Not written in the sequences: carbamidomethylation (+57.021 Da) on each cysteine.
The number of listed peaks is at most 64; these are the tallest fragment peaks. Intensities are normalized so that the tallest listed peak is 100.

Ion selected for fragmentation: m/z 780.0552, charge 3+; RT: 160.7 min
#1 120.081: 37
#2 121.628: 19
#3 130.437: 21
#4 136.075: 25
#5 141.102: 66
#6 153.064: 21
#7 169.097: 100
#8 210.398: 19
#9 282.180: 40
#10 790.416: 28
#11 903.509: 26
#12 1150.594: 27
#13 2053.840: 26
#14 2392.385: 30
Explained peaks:
* 790.42 = y7
* 903.51 = y8
* 169.10 = b2
* 282.18 = b3
* 141.10 = a2
* 120.08 = Imm-F
* 136.08 = Imm-Y
Best hit: PALFESYEDHFVLSGLFPNR - 60%
Observed mass: 2337.144 Da

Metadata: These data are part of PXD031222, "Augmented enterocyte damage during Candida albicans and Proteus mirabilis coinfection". Species listed for the study: Candida albicans and Proteus mirabilis HI4320. Sample details: strain: HI4320; medium: KBM cell culture medium; treatment: none (unconditioned medium); time: 5 h. Digestion enzyme: trypsin. Run on Q Exactive HF.